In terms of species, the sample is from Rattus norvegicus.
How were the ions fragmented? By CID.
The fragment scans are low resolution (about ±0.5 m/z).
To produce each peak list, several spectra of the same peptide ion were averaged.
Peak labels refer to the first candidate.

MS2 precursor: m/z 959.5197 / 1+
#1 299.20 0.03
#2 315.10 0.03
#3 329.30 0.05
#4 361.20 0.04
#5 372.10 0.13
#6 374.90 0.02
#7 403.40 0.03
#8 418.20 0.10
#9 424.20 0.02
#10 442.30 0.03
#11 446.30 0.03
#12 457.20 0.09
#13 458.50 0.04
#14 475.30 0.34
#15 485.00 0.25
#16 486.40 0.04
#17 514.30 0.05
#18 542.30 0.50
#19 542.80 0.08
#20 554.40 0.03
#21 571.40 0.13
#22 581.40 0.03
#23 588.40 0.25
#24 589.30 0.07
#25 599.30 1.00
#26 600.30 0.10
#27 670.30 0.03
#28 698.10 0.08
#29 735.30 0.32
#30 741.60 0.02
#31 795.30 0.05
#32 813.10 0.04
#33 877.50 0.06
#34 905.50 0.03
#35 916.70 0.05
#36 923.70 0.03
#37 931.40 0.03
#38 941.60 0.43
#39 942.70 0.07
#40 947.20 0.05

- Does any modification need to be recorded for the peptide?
  Yes. Modification(s): cyclisation to pyroglutamate on Q1.

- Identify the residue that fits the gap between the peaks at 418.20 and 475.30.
  The two peaks differ by 57.10; this matches glycine (G), residue mass 57.02.

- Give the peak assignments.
  372.10 (b3), 418.20 (y4), 457.20 (y5-H2O or a4), 475.30 (y5), 485.00 (b4), 542.30 (b5), 571.40 (a6 or y6-NH3), 588.40 (y6), 589.30 (y6 iso1), 599.30 (b6), 600.30 (b6 iso1), 735.30 (y7), 941.60 (precursor-H2O)

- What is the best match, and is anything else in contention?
  Q[-17.0265]IFLGGVDK [99%]

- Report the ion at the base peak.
  What appears at m/z 599.30 is b6, namely the first 6 residues (QIFLGG), charge 1+.